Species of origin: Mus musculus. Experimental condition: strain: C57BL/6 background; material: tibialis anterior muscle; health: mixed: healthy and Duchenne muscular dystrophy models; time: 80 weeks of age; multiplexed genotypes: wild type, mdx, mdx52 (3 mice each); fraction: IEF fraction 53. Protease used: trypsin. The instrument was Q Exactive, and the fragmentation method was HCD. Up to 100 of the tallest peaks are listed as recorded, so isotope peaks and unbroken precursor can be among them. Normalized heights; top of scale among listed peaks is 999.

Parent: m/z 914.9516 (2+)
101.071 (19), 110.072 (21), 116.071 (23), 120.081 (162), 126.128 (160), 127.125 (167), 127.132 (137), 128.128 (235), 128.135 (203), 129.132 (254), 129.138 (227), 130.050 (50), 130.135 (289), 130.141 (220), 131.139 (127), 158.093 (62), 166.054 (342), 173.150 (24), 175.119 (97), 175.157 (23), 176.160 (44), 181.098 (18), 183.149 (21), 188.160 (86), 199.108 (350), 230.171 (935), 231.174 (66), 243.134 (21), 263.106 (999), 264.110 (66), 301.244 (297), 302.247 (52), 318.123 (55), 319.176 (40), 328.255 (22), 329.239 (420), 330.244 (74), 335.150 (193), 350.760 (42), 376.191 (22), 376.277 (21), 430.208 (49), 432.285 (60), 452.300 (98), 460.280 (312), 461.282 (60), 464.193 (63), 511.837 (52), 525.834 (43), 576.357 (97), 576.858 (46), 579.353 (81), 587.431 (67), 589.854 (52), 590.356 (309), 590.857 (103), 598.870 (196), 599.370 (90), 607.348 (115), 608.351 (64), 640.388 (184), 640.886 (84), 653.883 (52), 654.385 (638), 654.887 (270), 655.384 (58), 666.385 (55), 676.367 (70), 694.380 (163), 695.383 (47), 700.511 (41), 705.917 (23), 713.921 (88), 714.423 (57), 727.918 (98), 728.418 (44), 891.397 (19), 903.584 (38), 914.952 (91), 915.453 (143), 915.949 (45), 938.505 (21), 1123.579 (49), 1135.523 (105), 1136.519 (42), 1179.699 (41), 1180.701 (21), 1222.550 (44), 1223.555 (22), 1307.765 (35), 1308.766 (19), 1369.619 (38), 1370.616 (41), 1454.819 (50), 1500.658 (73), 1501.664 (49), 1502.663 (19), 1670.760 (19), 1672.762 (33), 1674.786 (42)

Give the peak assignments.
175.119 y1 | 335.150 y2 | 464.193 y3 | 891.397 y7 | 1135.523 y9 | 1222.550 y10 | 1369.619 y11 | 1500.658 y12 | 329.239 b1 | 460.280 b2 | 607.348 b3 | 694.380 b4 | 938.505 b6 | 1123.579 b8 | 158.093 y1-NH3 | 318.123 y2-NH3 | 676.367 b4-H2O | 301.244 a1 | 432.285 a2 | 579.353 a3 | 666.385 a4 | 914.952 prec 2+ | 430.208 int PFGQ | 101.071 imm Q | 120.081 imm F | 230.171 tag ion | 126.128 reporter ion | 127.125 reporter ion | 127.132 reporter ion | 128.128 reporter ion | 128.135 reporter ion | 129.132 reporter ion | 129.138 reporter ion | 130.135 reporter ion | 130.141 reporter ion | 131.139 reporter ion | 231.174 tag ion iso1 | 302.247 a1 iso1 | 330.244 b1 iso1 | 461.282 b2 iso1 | 608.351 b3 iso1 | 695.383 b4 iso1 | 915.453 prec 2+ iso1 | 915.949 prec 2+ iso2 | 1136.519 y9 iso1 | 1223.555 y10 iso1 | 1370.616 y11 iso1 | 1501.664 y12 iso1 | 1502.663 y12 iso2

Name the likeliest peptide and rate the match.
[TMT6plex]-VMFSPFGQIEEC[Carbamidomethyl]R, high, 99%

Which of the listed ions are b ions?
b1, b2, b3, b4, b6 and b8.

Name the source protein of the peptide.
CUGBP Elav-like family member 2 (Celf2, Q9Z0H4), residues 150 to 162.

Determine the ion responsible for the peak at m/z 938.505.
The peak at m/z 938.505 is the ion b6, which here means the first 6 residues (VMFSPF), charge 1+.

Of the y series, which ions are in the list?
y1, y2, y3, y7, y9, y10, y11 and y12.